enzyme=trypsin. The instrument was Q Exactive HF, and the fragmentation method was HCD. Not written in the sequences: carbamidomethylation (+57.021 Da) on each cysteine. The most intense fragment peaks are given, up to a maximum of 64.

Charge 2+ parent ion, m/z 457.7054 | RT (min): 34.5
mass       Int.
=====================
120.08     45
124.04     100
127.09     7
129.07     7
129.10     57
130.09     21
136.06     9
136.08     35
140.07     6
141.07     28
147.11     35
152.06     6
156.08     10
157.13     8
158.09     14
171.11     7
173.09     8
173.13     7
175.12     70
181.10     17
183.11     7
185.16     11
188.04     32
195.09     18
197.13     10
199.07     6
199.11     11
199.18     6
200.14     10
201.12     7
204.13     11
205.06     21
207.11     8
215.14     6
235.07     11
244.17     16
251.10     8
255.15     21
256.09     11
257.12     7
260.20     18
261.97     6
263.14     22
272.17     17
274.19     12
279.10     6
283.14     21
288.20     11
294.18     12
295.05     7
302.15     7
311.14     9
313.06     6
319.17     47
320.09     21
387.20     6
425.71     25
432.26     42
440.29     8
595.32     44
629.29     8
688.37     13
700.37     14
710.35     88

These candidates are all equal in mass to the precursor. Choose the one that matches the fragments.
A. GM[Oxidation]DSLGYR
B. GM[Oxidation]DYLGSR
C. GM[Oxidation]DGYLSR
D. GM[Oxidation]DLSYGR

B. b and y ions with a match: 5 for A, 7 for B, 5 for C and 5 for D.

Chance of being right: 0.99
Fragment annotation: immonium Y (136.08) | b2-CH4SO (141.07) | y1-NH3 (158.09) | y1 (175.12) | b2 (205.06) | b3-CH4SO (256.09) | y3-NH3 (302.15) | y3 (319.17) | b3 (320.09) | prec-CH4SO(2+) (425.71) | y4 (432.26) | y5 (595.32) | y6 (710.35)